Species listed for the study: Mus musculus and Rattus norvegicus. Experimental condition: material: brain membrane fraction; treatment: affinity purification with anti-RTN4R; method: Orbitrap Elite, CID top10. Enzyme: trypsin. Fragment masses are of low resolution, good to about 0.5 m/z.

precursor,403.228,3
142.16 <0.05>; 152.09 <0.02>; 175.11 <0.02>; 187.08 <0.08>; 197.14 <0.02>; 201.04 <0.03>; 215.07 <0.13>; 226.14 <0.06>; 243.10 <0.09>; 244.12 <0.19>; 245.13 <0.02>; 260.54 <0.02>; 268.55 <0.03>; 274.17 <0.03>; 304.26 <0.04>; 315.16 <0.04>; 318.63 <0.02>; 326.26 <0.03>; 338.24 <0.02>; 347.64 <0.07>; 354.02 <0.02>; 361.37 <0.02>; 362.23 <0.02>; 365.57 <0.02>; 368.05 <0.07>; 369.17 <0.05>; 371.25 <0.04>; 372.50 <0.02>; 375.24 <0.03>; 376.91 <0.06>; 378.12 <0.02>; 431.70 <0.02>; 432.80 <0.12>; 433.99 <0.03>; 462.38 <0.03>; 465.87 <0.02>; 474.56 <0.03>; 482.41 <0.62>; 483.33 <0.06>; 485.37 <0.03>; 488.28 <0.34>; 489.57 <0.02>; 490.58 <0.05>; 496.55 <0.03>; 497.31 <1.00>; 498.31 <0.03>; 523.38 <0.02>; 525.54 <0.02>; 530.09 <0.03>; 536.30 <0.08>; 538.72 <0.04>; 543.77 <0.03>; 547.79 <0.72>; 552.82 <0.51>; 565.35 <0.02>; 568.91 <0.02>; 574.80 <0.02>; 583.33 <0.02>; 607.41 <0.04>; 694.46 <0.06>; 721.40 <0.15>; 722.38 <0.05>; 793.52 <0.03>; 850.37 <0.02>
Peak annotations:
a2: 187.08
b2-H2O: 197.14
b2: 215.07
y5++: 304.26
y6++: 347.64
y3-H2O: 371.25
y8++: 432.80
y9-H2O++: 488.28
y9++: 497.31
y4: 536.30
y10++: 547.79
y5: 607.41
y6: 694.46
y7: 793.52
Peptide call: LTEAVSAFGK[Carbamidomethyl]K
Certainty: weak, 60%
Next best: LTEAVSAFGKK[Carbamidomethyl] (very weak, 15%)
The site of the modification is ambiguous.